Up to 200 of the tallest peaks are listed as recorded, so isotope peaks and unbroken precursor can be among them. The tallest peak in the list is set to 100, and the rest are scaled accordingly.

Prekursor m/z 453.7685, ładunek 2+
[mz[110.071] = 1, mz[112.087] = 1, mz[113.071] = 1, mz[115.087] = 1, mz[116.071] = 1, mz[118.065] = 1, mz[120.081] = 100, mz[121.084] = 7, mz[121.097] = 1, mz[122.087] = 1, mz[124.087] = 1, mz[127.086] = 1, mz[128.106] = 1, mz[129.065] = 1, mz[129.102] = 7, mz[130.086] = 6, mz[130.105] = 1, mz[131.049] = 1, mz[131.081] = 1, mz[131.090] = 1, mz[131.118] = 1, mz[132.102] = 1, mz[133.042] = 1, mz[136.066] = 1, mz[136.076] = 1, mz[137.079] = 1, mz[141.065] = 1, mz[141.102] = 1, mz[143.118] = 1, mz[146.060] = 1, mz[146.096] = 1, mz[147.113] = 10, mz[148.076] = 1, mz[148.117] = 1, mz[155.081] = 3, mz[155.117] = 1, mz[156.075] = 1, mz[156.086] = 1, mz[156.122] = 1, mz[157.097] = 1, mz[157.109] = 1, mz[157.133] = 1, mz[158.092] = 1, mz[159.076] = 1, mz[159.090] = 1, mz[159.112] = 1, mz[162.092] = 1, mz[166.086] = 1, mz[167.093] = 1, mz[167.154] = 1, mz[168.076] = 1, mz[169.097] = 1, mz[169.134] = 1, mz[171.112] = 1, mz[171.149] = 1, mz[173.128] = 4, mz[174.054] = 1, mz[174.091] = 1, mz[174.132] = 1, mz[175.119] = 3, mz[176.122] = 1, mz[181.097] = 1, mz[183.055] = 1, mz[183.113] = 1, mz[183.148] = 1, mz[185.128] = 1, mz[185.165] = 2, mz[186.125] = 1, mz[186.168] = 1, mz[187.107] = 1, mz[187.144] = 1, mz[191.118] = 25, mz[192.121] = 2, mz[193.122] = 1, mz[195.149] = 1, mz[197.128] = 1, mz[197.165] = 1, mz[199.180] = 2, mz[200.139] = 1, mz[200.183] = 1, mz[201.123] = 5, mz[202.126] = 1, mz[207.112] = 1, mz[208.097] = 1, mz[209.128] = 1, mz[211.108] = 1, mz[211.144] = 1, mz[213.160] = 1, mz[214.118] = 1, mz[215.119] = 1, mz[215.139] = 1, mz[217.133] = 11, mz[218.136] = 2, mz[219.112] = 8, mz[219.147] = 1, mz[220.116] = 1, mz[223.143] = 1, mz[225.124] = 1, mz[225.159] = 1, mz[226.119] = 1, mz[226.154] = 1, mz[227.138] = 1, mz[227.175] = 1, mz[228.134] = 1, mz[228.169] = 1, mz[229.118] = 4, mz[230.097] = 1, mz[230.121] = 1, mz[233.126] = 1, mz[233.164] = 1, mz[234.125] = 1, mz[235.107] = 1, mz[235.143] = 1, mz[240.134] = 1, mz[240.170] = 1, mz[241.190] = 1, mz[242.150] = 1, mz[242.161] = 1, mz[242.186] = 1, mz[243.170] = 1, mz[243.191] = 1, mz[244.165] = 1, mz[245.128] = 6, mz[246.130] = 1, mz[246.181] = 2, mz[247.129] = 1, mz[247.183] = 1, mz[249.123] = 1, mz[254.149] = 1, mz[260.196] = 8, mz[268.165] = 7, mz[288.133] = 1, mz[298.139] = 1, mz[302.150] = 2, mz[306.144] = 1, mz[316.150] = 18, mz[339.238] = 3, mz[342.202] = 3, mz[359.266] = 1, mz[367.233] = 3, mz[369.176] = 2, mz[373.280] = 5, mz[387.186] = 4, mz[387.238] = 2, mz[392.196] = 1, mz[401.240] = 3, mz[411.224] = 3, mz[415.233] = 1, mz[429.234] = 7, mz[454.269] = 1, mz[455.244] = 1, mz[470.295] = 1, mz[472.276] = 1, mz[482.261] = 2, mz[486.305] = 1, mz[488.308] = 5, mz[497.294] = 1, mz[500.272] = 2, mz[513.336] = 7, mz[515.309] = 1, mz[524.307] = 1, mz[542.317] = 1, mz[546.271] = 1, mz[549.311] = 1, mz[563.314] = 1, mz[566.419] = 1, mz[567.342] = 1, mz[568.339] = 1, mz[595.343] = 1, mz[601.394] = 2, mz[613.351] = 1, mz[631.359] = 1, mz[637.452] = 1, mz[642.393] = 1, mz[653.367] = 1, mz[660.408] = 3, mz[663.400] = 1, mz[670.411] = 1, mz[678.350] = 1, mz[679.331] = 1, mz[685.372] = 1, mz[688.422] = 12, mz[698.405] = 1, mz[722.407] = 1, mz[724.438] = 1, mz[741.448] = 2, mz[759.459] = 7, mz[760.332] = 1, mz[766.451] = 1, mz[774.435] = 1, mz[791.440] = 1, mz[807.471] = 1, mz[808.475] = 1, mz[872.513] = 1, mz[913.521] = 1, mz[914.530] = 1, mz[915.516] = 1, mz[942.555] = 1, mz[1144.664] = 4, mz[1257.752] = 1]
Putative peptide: FASIDLLK
Chance of being right: 0.99
Other candidates: none
Chemical formula: C43H71N9O12
Monoisotopic mass: 905.5222 Da
Precursor error: +0.3 ppm
Bond coverage: 7 of 7
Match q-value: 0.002
Assignments: Imm-F = 120.081 | Imm-F M+1 = 121.084 | Imm-F M+2 = 122.087 | y1-H2O+ = 129.102 | y1-NH3+ = 130.086 | y1-H2O+ M+1 = 130.105 | internal AS-CO = 131.081 | internal AS-H2O = 141.065 | y1+ = 147.113 | y1+ M+1 = 148.117 | internal AS = 159.076 | internal SI-CO = 173.128 | internal SI-CO M+1 = 174.132 | internal SI-H2O = 183.113 | a2+ = 191.118 | a2+ M+1 = 192.121 | a2+ M+2 = 193.122 | internal LL-CO = 199.180 | internal LL-CO M+1 = 200.183 | internal SI = 201.123 | internal SI M+1 = 202.126 | b2+ = 219.112 | b2+ M+1 = 220.116 | internal LL = 227.175 | internal ID = 229.118 | internal ID M+1 = 230.121 | y2-H2O+ = 242.186 | y2-NH3+ = 243.170 | y2-H2O+ M+1 = 243.191 | y2+ = 260.196 | b3-H2O+ = 288.133 | internal SID-H2O = 298.139 | b3+ = 306.144 | internal SID = 316.150 | internal IDL = 342.202 | y3+ = 373.280 | internal ASID = 387.186 | internal SIDL = 429.234 | y4-H2O+ = 470.295 | y4+ = 488.308 | y5+ = 601.394 | y6-H2O+ = 670.411 | y6+ = 688.422 | y7-H2O+ = 741.448 | y7+ = 759.459

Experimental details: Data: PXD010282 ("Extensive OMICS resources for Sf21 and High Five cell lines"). The study covers Spodoptera frugiperda and Trichoplusia ni. Proteolysis was carried out with trypsin. Where isotope peaks gave a fragment's charge, it was converted to its singly charged m/z.